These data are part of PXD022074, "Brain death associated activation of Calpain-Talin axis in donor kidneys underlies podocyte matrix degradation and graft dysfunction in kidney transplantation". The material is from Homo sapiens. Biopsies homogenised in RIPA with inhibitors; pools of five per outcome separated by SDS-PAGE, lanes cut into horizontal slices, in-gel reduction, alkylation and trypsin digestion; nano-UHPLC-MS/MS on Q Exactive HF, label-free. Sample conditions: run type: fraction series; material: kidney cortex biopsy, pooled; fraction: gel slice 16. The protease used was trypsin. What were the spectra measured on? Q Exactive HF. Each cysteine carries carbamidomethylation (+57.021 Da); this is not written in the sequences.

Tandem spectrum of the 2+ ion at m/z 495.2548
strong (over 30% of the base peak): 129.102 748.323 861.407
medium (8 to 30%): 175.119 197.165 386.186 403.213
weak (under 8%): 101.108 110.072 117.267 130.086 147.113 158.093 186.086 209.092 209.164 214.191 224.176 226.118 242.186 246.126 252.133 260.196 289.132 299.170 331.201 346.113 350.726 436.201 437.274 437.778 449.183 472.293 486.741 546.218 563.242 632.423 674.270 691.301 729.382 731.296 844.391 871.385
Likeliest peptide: KIGQCPMR (confidence 99%)
Modifications: only the fixed ones
Theoretical neutral mass: 988.4946 Da
Precursor error: +0.4 ppm
Matched intensity: 59%
Bonds covered: 6 of 7
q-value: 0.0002
Residues whose order the peaks leave open: P6-M7
Assignments: 101.11: a1, 158.09: y1-NH3, 175.12: y1, 186.09: GQ internal, 214.19: a2, 224.18: b2-H2O, 242.19: b2, 289.13: y2-NH3, 299.17: IGQ internal, 386.19: y3-NH3, 403.21: y3, 486.74: prec-NH3(2+), 546.22: y4-NH3, 563.24: y4, 674.27: y5-NH3, 691.30: y5, 731.30: y6-NH3, 748.32: y6, 861.41: y7